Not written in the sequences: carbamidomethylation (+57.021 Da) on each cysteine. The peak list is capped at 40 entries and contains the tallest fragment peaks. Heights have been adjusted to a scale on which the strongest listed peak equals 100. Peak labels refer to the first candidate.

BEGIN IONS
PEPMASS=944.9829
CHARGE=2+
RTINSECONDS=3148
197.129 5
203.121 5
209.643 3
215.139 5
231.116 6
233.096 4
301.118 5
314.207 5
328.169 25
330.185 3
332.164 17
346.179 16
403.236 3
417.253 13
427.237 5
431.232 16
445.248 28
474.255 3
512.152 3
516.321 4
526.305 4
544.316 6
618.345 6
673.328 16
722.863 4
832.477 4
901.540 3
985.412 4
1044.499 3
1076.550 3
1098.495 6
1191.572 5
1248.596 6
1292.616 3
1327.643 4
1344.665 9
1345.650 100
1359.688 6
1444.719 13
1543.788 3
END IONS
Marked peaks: b_2-H2O 197.129 | MV-CO internal 203.121 | b_2 215.139 | MV internal 231.116 | TM internal 233.096 | b_3-H2O 328.169 | MVV internal 330.185 | TMV internal 332.164 | b_3 346.179 | a_4 417.253 | b_4-H2O 427.237 | TMVV internal 431.232 | b_4 445.248 | y_8^2+ 474.255 | a_5 516.321 | b_5-H2O 526.305 | b_5 544.316 | y_5 618.345 | y_12^2+ 673.328 | y_13^2+ 722.863 | y_7 832.477 | y_9 1076.550 | y_10 1191.572 | y_11 1248.596 | y_12-H2O 1327.643 | y_12 1345.650 | y_13 1444.719 | y_14 1543.788
Putative peptide: ITMVVPGDEN(+0.98)TIEQLTK
Assignment confidence: 0.98
Modifications: deamidation on N10; Theoretical neutral mass: 1887.9499 Da; Error: +0.7 ppm; Bonds covered: 10 of 16; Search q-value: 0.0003; From protein: Acetolactate synthase small subunit (ilvH, Q55141); Position in protein: 46-62; Taxon: Synechocystis sp.; Precursor neutral mass: 1887.951 Da; Order taken from the database: I1-T2, T11-I12, E13-K17

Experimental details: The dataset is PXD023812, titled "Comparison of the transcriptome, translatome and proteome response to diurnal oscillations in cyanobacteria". The sample was taken from Synechocystis sp. PCC 6803 substr. GT-I. Recorded for this sample: strain: PCC 6803 substrain GT-I; material: cells; medium: BG-11; setting: turbidostat photobioreactor, artificial day-night light regime, 7% CO2. Peptides were generated by digestion with trypsin. MS/MS on Q Exactive HF, fragmentation by HCD.